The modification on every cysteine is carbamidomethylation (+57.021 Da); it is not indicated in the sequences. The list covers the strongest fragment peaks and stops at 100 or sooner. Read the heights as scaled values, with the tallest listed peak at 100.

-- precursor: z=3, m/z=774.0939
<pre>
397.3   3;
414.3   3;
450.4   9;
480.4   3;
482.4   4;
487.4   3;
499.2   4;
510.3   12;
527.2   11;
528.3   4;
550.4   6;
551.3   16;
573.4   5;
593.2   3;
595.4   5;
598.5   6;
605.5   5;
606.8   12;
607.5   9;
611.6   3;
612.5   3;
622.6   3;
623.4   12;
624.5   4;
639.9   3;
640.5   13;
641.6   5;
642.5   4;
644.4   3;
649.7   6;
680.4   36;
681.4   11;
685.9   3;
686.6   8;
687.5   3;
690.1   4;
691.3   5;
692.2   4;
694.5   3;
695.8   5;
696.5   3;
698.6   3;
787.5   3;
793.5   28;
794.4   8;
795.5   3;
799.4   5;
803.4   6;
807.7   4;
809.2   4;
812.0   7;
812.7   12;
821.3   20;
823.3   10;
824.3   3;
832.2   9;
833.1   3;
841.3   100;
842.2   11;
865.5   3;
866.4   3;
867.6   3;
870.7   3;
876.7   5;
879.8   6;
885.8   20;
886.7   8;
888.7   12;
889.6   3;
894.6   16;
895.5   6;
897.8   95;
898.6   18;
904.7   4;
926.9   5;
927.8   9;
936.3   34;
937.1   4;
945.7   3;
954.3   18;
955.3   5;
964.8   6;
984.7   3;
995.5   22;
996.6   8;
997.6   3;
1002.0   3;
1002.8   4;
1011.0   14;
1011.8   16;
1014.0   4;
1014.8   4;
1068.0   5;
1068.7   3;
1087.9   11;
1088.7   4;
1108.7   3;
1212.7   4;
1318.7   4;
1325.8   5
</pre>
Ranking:
* GELNILPGHAPLITTLETGVM(ox)K (prob. 0.99)
Chemical formula: C103H174N26O32S
Error: +3.9 ppm
Bond coverage: 14 of 21
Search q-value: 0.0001
Peaks accounted for: 450.4 [y4], 551.3 [y5], 680.4 [y6], 793.5 [y7], 894.6 [y8], 995.5 [y9], 1108.7 [y10], 1318.7 [y12], 841.3 [y16^2], 897.8 [y17^2], 954.3 [y18^2], 1011.0 [y19^2], 414.3 [b4], 527.2 [b5], 640.5 [b6], 550.4 [b11^2], 1212.7 [b12], 606.8 [b12^2], 1325.8 [b13], 821.3 [b16^2], 885.8 [b17^2], 936.3 [b18^2], 1087.9 [b21^2], 686.6 [y13-H2O^2], 832.2 [y16-H2O^2], 888.7 [y17-H2O^2], 510.3 [b5-NH3], 623.4 [b6-NH3], 528.3 [b5 13C], 624.5 [b6-NH3 13C], 641.6 [b6 13C], 681.4 [y6 13C], 895.5 [y8 13C], 996.6 [y9 13C]

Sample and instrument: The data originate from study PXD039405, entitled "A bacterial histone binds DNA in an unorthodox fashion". Recorded for this sample: organism: Bdellovibrio bacteriovorus; material: cells; extract: sucrose gradient top fraction (soluble cytosolic proteins); method: LTQ Orbitrap Velos, CID, 120 min stepped gradient. Protein cleavage by trypsin. Precursors were fragmented using CID. Expect fragment mass errors of up to 0.5 m/z.